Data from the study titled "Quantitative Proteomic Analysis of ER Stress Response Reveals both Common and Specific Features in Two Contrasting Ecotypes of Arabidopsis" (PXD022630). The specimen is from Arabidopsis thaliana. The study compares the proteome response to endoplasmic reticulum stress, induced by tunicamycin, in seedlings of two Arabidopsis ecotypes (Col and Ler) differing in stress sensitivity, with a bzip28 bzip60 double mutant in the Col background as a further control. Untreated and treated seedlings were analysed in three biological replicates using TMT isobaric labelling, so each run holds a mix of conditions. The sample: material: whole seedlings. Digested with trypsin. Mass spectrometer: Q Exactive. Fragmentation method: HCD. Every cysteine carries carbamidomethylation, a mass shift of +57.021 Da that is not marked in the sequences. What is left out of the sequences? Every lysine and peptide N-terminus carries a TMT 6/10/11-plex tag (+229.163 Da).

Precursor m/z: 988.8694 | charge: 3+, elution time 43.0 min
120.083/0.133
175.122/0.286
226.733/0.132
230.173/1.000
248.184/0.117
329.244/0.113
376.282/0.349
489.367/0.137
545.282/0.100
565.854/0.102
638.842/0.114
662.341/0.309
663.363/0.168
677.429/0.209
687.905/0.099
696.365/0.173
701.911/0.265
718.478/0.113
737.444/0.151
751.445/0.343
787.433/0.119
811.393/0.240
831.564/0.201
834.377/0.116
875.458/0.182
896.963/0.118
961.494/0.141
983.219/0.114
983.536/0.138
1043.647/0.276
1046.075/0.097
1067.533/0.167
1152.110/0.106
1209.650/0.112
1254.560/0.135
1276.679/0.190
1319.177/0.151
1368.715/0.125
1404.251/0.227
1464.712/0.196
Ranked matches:
#1 FGFDDAFNYKEEPDLSAALK [90%]
PTMs: only the fixed ones | Monoisotopic mass: 2963.5525 Da | Intensity explained: 40% | Backbone bonds with an ion: 8 of 19 | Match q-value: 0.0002 | Observed mass: 2963.586 Da
Peaks accounted for: 120.083: immonium F, 230.173: tag ion, 376.282: y1, 489.367: y2, 696.365: b4, 718.478: y5, 811.393: b5, 831.564: y6, 896.963: b11²⁺, 961.494: b12²⁺, 1043.647: y8, 1067.533: b14²⁺